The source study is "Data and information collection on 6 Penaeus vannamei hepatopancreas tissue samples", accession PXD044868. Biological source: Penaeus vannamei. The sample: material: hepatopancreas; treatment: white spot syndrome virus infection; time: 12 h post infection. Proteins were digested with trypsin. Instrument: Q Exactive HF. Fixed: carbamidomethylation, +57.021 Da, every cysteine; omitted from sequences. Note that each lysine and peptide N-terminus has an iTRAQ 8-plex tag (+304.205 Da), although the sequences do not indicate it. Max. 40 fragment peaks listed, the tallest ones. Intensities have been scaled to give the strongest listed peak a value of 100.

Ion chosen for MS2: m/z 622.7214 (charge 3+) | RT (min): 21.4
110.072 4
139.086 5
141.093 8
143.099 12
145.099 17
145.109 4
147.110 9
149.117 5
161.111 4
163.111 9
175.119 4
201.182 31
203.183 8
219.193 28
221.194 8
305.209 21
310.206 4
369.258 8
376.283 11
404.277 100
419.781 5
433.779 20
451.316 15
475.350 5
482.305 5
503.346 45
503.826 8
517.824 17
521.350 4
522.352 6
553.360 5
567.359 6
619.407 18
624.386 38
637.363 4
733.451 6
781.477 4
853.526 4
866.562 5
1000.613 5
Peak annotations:
ion	m/z
y1 +K	451.316
y2 +A	522.352
y3 +P	619.407
y3^2	310.206
y4 +N	733.451
y7 +PAV	1000.613
b1^2 +K	369.258
b2^2 +E	433.779
b3^2 +P	482.305
b4^2 +A	517.824
b5^2 +V	567.359
intact tag	305.209
Top hit: KEPAVNPAK
Reliability: 0.99
Calculated mass: 1865.1503 Da
Intensity explained: 25%
Bond coverage: 8 of 8
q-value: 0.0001
From protein: Nascent polypeptide-associated complex alpha (C7M84_020412, A0A3R7LXD0)
Observed mass: 1865.142 Da